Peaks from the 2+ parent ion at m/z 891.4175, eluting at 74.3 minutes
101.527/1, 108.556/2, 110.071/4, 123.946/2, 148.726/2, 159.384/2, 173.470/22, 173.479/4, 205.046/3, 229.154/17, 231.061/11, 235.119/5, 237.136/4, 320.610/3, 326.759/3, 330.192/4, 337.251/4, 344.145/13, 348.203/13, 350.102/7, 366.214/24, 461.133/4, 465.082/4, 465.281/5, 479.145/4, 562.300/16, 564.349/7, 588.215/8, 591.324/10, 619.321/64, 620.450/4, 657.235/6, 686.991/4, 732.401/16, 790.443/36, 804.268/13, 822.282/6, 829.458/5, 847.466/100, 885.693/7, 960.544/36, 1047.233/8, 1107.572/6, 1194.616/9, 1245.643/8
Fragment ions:
* 847.466 = y8
* 960.544 = y9
* 790.443 = y7
* 366.214 = y3
* 229.154 = y2
* 562.300 = PEVVH internal
* 348.203 = y3-H2O
* 804.268 = b7-H2O
* 344.145 = b3
* 231.061 = b2
* 1194.616 = y11
* 588.215 = b5
* 1245.643 = y12-CH4SO
* 350.102 = DSM[Oxidation] internal
* 564.349 = y5
* 822.282 = b7
* 657.235 = b6-H2O
* 465.281 = y4
* 235.119 = HP internal
* 829.458 = y8-H2O
* 479.145 = EDSM[Oxidation] internal
* 237.136 = VH internal
* 110.071 = immonium H
Matches:
  DDLEDSM[Oxidation]IGPEVVHPL: 0.99
PTMs: oxidation on M7
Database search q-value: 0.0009
Measured neutral mass: 1780.820 Da
Order not fixed by the main ion series: E4-D5, S6-M7, P10-E11, P15-L16

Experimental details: In terms of species, the sample is from Homo sapiens. Experimental condition: material: B lymphoblastoid cells (EBV-transformed), HLA-DQ8 immunopurified peptides; extract: anti-HLA-DQ immunoaffinity, acid elution. The experiment did not involve protease digestion of the sample. Mass spectrometer used: Orbitrap Fusion.